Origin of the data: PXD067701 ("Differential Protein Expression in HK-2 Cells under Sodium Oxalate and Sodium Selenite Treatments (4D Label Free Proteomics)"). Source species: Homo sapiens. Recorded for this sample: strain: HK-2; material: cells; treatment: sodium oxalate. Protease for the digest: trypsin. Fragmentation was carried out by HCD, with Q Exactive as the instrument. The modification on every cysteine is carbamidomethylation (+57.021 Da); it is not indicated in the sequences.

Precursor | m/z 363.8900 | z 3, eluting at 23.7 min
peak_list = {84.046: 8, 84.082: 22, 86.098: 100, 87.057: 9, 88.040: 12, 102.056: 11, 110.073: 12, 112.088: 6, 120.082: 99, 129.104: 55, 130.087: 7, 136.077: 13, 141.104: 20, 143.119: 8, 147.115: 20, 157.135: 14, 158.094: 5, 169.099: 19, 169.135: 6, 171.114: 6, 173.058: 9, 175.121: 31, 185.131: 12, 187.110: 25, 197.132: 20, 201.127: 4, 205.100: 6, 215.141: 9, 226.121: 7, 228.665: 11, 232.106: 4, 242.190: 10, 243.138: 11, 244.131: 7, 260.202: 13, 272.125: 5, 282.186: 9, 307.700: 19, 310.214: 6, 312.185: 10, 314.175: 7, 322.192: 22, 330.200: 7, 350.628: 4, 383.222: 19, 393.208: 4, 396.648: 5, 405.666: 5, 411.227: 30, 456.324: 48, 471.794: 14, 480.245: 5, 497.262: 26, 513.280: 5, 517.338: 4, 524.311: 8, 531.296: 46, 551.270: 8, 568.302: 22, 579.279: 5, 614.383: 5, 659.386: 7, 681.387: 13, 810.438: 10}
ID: FGLLKPTSAR - likely
Observed mass: 1088.648 Da
Ion assignments: 86.098 imm L/I | 120.082 imm F | 531.296 y5 | 175.121 y1 | 84.082 imm K-NH3 | 471.794 y9(2+) | 330.200 y6(2+) | 659.386 y6 | 112.088 imm R-NH3 | 205.100 b2 | 158.094 y1-NH3 | 513.280 y5-H2O